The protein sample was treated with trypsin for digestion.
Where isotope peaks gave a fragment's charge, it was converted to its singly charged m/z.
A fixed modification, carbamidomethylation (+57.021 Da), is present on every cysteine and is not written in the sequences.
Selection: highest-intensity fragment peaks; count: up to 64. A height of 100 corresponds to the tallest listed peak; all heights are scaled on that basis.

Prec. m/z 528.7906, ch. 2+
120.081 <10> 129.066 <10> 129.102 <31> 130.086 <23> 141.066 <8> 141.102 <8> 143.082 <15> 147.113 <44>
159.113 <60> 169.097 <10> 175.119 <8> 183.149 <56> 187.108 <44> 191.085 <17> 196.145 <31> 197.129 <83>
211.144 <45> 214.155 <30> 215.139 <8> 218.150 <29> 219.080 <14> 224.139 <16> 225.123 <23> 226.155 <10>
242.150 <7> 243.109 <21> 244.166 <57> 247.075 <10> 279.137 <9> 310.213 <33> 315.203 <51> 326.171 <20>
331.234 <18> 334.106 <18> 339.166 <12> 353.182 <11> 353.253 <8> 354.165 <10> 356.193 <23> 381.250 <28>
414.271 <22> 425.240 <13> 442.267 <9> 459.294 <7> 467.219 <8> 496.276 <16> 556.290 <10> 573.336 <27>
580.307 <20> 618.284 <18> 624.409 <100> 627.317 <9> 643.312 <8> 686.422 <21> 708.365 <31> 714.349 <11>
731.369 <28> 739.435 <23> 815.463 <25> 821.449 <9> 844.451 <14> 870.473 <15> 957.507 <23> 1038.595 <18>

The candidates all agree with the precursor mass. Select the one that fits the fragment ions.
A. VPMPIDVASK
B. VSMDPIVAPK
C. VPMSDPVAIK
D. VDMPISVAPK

Final answer: B, VSMDPIVAPK. Ion matches (b and y): 3 for A, 10 for B, 4 for C and 7 for D.

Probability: 0.99
What each peak is:
| m/z | ion |
|---|---|
| 147.11 | y1 |
| 244.17 | y2 |
| 315.20 | y3 |
| 414.27 | y4 |
| 624.41 | y6 |
| 739.44 | y7 |
| 870.47 | y8 |
| 957.51 | y9 |
| 187.11 | b2 |
| 643.31 | b6 |
| 129.10 | y1-H2O |
| 130.09 | y1-NH3 |
| 226.16 | y2-H2O |
| 169.10 | b2-H2O |
| 159.11 | a2 |
| 310.21 | internal PIV |
| 326.17 | internal DPI |
| 334.11 | internal SMD |
| 381.25 | internal PIVA |
| 425.24 | internal DPIV |